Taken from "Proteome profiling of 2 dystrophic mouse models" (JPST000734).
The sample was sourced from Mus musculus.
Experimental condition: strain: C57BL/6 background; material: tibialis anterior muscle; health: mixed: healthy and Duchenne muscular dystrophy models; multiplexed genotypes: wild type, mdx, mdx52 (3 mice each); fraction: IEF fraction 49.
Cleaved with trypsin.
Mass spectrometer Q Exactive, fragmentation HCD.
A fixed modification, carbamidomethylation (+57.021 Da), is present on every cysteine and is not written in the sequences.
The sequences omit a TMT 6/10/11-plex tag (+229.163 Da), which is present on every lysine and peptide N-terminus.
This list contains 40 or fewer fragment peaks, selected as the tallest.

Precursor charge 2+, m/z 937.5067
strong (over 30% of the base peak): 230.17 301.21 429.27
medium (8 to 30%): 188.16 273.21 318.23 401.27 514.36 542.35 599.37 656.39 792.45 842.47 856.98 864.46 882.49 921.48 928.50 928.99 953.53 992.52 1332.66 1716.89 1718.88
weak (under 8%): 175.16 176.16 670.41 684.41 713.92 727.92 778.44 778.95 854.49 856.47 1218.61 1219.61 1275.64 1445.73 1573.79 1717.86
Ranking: {"AQIGGPEAGKSEQSG": 0.99}
Intensity explained: 86%
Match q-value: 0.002
Measured neutral mass: 1872.999 Da
Termini: one end was not made by the enzyme
Annotated peaks: y(6) = 864.46; y(7) = 921.48; y(8) = 992.52; y(10) = 1218.61; y(11) = 1275.64; y(12) = 1332.66; y(13) = 1445.73; y(14) = 1573.79; b(1) = 301.21; b(2) = 429.27; b(3) = 542.35; b(4) = 599.37; b(5) = 656.39; b(7) = 882.49; b(8) = 953.53; b(10)++ = 684.41; b(11)++ = 727.92; b(12)++ = 792.45; b(13)++ = 856.47; a(1) = 273.21; a(2) = 401.27; a(3) = 514.36; a(7) = 854.49; precursor-H2O++ = 928.50; precursor-NH3++ = 928.99; whole tag = 230.17; b(13)++ 13C = 856.98; y(10) 13C = 1219.61